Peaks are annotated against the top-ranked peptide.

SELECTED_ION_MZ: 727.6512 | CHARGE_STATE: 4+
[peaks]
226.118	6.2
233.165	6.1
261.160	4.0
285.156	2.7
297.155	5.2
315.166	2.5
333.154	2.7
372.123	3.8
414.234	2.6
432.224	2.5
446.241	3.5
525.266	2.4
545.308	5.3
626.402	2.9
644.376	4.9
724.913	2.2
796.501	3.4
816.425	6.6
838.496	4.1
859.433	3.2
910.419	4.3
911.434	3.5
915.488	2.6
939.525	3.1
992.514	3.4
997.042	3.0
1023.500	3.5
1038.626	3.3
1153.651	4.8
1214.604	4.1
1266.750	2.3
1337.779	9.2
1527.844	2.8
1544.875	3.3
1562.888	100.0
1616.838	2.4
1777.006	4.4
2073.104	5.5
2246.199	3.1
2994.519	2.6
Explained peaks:
internal-PQ: 226.118
a2+: 233.165
b2+: 261.160
internal-GQV: 285.156
internal-PQA: 297.155
internal-FGQ: 333.154
internal-FGQV: 432.224
b4+: 446.241
internal-PQALD: 525.266
b5+: 545.308
y5+: 626.402
b6+: 644.376
y13-NH3++: 724.913
y7+: 796.501
b8+: 816.425
y15++: 838.496
b9+: 915.488
y17++: 939.525
y18++: 997.042
y9+: 1038.626
y10+: 1153.651
b12-H2O+: 1214.604
y11+: 1266.750
y12+: 1337.779
y14-H2O+: 1544.875
y14+: 1562.888
y16+: 1777.006
y21-H2O+: 2246.199
Top hit: IFGQVVGDVDTTLPQALDELGIHLTKK 0.99
Modifications: none; Matched intensity: 84%; Bond coverage: 16 of 26; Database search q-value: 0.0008; Source protein: 116 kDa U5 small nuclear ribonucleoprotein component (NEMVEDRAFT_v1g189775, A7SGZ8); Location: 383-409; Species: Nematostella vectensis; Observed mass: 2906.576 Da; Residues the ladder does not order: I1-F2, G3-Q4, G7-D8, P14-Q15, E19-L20, G21-I22, H23-K27

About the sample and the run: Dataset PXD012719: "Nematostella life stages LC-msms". Sample: Nematostella vectensis. Protease for the digest: trypsin. Tandem mass spectra were obtained on Q Exactive. Fragment m/z values are singly charged equivalents where a charge could be assigned, and as recorded otherwise.